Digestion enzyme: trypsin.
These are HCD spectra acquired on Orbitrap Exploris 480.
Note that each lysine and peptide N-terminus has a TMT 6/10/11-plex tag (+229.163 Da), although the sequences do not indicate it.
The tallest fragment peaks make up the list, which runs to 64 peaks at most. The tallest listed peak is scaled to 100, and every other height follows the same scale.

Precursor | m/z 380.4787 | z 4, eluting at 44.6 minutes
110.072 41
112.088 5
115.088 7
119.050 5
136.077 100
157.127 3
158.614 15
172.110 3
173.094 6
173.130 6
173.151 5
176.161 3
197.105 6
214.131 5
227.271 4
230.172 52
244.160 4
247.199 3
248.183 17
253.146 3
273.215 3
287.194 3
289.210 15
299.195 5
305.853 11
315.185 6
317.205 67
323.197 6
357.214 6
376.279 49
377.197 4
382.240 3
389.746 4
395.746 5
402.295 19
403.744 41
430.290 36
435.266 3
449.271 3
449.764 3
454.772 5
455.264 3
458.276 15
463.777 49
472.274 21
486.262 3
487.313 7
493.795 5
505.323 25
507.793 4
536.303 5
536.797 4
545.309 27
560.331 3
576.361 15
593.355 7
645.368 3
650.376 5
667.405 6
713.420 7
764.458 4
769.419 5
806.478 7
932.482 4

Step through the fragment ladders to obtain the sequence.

For precursor m/z 380.4787 and charge 4+: neutral mass 1517.886 Da.

y series, reading in from the C-terminus, initial value water plus a proton (19.018):
y1 376.279: +357.261 = K(+229.16)
y2 505.323: +129.044 = E
y3 576.361: +71.038 = A
y4 713.420: +137.059 = H
MH+ - last y ion: 805.47 = residues left unassigned

We read the b series from the N-terminus, starting from a proton (1.007):
b1 317.205: +316.198 = S with the terminal +229.16
b2 430.290: +113.085 = L/I
b3 593.355: +163.065 = Y
b4 650.376: +57.021 = G
b5 806.478: +156.102 = R

The matched peptide reads SLYGRHAEK and has a calculated mass of 1517.872 Da. The steps do not tell L from I, so the letters chosen there are not shown by the ladders.

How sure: 0.99
Ion assignments:
- 376.279: y1 +K
- 505.323: y2 +E
- 576.361: y3 +A
- 713.420: y4 +H
- 357.214: y4²⁺
- 435.266: y5²⁺ +R
- 463.777: y6²⁺ +G
- 545.309: y7²⁺ +Y
- 317.205: b1 +S
- 430.290: b2 +L
- 593.355: b3 +Y
- 650.376: b4 +G
- 806.478: b5 +R
- 403.744: b5²⁺
- 472.274: b6²⁺ +H
- 315.185: b6³⁺
- 507.793: b7²⁺ +A
- 487.313: y2-H2O
- 244.160: y2-H2O²⁺
- 454.772: y6-H2O²⁺
- 455.264: y6-NH3²⁺
- 536.303: y7-H2O²⁺
- 536.797: y7-NH3²⁺
- 289.210: a1
- 402.295: a2
- 214.131: int(GR)
- 377.197: int(YGR)
- 110.072: immonium H
- 112.088: immonium R-NH3
- 136.077: immonium Y
- 230.172: intact tag